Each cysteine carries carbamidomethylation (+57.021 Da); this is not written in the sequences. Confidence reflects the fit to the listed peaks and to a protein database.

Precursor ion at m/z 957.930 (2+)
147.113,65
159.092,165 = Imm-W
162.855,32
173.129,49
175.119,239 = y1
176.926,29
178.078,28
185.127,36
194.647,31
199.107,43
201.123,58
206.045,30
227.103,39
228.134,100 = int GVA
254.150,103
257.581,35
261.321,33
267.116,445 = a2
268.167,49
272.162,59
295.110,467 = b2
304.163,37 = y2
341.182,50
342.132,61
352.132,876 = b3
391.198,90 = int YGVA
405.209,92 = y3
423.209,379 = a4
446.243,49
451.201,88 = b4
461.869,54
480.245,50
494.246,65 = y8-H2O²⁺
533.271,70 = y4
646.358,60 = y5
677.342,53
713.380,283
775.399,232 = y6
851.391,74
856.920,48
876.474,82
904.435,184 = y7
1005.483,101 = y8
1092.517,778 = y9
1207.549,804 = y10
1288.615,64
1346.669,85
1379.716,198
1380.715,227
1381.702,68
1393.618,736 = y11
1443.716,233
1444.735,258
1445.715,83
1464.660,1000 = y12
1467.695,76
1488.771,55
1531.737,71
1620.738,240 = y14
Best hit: MYGVAWDSTEEIQTER - 99%
Formula: C82H123N21O30S
Observed mass: 1913.845 Da
Stretches of unproven order: M1-Y2

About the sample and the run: The sample: organism: Bdellovibrio bacteriovorus; material: cells; extract: whole cell extract; method: Q Exactive, HCD, 120 min gradient. Digestion was done with trypsin. The method of fragmentation was HCD.